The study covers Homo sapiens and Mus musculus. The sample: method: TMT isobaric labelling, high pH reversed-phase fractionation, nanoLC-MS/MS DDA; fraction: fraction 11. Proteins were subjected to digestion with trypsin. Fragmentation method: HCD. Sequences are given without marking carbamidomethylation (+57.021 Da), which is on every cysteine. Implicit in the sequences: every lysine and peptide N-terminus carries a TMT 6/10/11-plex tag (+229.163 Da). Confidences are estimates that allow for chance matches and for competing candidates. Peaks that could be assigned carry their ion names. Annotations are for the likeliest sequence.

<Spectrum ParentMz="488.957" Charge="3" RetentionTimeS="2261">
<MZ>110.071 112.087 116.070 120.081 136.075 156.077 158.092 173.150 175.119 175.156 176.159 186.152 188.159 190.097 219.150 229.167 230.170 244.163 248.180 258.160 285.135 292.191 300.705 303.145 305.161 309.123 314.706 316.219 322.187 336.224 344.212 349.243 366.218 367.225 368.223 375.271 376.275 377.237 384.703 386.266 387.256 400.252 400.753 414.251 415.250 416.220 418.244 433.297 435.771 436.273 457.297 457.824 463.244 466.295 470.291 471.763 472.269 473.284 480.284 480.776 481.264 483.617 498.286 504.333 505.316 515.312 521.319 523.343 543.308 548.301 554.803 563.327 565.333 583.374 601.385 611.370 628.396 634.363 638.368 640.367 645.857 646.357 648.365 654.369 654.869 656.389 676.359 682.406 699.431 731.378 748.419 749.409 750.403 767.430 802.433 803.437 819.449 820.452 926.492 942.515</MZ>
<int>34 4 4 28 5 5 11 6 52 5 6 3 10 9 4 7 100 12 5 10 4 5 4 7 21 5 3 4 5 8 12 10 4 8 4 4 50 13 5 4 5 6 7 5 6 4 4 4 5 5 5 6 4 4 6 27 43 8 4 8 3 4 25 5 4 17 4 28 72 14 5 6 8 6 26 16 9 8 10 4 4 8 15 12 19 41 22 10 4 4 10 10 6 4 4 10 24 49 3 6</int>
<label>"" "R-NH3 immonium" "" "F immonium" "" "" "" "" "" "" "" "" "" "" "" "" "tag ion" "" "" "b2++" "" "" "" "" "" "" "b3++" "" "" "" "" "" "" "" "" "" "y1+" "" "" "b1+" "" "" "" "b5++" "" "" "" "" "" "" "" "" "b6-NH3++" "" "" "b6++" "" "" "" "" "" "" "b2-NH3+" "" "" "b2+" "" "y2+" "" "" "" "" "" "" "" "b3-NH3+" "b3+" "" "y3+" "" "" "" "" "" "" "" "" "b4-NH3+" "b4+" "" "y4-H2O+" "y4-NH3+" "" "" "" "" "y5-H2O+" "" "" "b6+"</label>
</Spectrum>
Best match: REIAQDFK
Estimated confidence: very high
Modified residues: only the fixed ones
Elemental formula: C60[13C]8H111N15[15N]2O18
Calculated mass: 1463.8502 Da
Share of listed intensity explained: 34%
Order not shown by the fragments: none